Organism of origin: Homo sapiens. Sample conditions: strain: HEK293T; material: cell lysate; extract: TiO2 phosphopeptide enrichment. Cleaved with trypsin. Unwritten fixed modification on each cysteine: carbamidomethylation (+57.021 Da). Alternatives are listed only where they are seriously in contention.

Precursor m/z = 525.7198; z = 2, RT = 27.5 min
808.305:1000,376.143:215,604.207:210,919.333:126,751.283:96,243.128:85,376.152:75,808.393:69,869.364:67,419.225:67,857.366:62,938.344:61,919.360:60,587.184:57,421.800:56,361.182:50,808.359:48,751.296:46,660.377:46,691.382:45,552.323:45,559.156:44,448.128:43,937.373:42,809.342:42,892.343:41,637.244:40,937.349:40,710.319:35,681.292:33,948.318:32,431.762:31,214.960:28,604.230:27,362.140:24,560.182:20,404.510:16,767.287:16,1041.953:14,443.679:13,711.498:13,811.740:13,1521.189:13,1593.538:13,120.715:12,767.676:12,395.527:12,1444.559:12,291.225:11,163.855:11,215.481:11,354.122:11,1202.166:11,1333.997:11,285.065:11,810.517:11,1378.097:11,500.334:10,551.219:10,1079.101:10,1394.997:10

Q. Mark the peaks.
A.
| m/z | ion |
|---|---|
| 361.182 | y3 +GER |
| 604.207 | y4 +Y(+79.97) |
| 751.283 | y5 +F |
| 376.143 | y5²⁺ |
| 808.305 | y6 +G |
| 937.349 | y7 +E |
| 587.184 | y4-NH3 |
| 919.333 | y7-H2O |
| 448.128 | int. GFY(+79.97) |

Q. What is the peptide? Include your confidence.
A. LEGFY(+79.97)GER
Reliability: high, 99%

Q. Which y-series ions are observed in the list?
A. y3, y4, y5, y6 and y7.

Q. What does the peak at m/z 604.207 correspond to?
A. The annotation at m/z 604.207 is y4, which stands for the last 4 residues (YGER), charge 1+.